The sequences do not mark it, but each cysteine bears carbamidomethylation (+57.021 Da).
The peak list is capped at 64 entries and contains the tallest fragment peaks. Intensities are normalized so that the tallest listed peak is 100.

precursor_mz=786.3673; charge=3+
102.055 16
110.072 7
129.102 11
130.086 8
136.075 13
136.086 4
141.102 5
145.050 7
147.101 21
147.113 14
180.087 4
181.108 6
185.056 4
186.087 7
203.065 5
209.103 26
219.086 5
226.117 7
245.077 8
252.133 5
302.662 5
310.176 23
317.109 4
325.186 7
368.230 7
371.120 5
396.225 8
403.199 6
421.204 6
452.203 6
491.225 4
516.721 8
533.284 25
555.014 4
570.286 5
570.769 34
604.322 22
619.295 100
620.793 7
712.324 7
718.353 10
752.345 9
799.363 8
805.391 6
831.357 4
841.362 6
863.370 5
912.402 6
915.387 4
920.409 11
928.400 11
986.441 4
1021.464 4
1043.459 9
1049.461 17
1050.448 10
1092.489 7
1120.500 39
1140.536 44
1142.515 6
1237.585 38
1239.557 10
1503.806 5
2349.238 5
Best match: HAPGGIANSDEAPPGAYNAQEYK (99%)
Mods: none; Formula: C102H149N29O36; Mass error: +3.4 ppm; Share of listed intensity explained: 77%; Bond coverage: 14 of 22; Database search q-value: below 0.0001; Neutral mass: 2356.080 Da; Order taken from the database: H1-A2, P3-I6, A16-Y17, N18-E21
Fragment ions: 147.113 [y1 +K] | 310.176 [y2 +Y] | 752.345 [y6] | 986.441 [y8 +AY] | 1043.459 [y9 +G] | 1140.536 [y10 +P] | 570.769 [y10^2] | 1237.585 [y11 +P] | 619.295 [y11^2] | 209.103 [b2 +HA] | 533.284 [b6] | 604.322 [b7 +A] | 302.662 [b7^2] | 718.353 [b8 +N] | 805.391 [b9 +S] | 403.199 [b9^2] | 920.409 [b10 +D] | 1049.461 [b11 +E] | 1120.500 [b12 +A] | 129.102 [y1-H2O] | 130.086 [y1-NH3] | 421.204 [y3-H2O] | 452.203 [b10-NH3^2] | 516.721 [b11-NH3^2] | 181.108 [a2] | 1021.464 [a11] | 185.056 [SD-H2O internal] | 186.087 [AN internal] | 203.065 [SD internal] | 226.117 [APG internal] | 245.077 [DE internal] | 252.133 [PPG internal] | 317.109 [NSD internal] | 325.186 [PGGI internal] | 396.225 [PGGIA internal] | 102.055 [imm. E] | 110.072 [imm. H] | 136.075 [imm. Y]

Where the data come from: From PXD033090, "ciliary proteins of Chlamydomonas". This one is from Chlamydomonas reinhardtii. Experimental condition: strain: 21gr (CC-1690, mt+); genotype: wild type; material: cilia. For digestion, trypsin was used. The instrument in this experiment was Q Exactive HF; ions were fragmented by HCD.